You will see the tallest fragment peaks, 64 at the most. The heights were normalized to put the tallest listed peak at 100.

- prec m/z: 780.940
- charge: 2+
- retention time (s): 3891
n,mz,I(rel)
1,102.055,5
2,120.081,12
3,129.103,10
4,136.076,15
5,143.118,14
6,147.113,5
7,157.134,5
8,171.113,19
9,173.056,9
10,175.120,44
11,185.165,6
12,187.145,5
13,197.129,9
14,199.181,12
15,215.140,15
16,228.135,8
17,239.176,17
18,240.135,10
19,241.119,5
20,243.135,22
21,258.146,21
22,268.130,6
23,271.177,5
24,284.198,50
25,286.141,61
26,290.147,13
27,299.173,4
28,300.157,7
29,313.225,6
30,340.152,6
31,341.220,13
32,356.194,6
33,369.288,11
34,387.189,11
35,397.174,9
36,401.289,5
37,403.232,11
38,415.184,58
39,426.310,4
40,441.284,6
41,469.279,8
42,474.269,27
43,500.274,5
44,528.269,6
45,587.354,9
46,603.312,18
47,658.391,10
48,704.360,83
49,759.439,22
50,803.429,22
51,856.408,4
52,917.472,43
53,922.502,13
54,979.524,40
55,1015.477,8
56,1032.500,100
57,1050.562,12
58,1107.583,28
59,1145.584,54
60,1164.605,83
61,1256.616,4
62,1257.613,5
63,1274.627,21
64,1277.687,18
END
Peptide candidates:
* IGIIGGAGYTAGELLR	high, 99%
Monoisotopic mass: 1559.8671 Da
Matched intensity: 35%
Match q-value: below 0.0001
Precursor neutral mass: 1559.865 Da
Interpreted peaks:
175.120	y_1
401.289	y_3
587.354	y_5
658.391	y_6
759.439	y_7
922.502	y_8
979.524	y_9
1050.562	y_10
1107.583	y_11
1164.605	y_12
1277.687	y_13
171.113	b_2
284.198	b_3
271.177	y_2-NH3
143.118	a_2
228.135	IGG internal
299.173	IGGA internal
300.157	GEL internal
341.220	GIIG internal
102.055	immonium E
136.076	immonium Y

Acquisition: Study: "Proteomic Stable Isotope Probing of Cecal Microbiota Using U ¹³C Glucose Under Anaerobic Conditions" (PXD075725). Conditions of this sample: organism: mouse cecal microbiota; treatment: 100% U-13C glucose labelling; medium: deoxygenated M9 medium with 0.3 g/L sodium thioglycolate; setting: anaerobic incubation. enzyme=trypsin. Tandem mass spectra were obtained on Orbitrap Fusion Lumos by means of HCD fragmentation.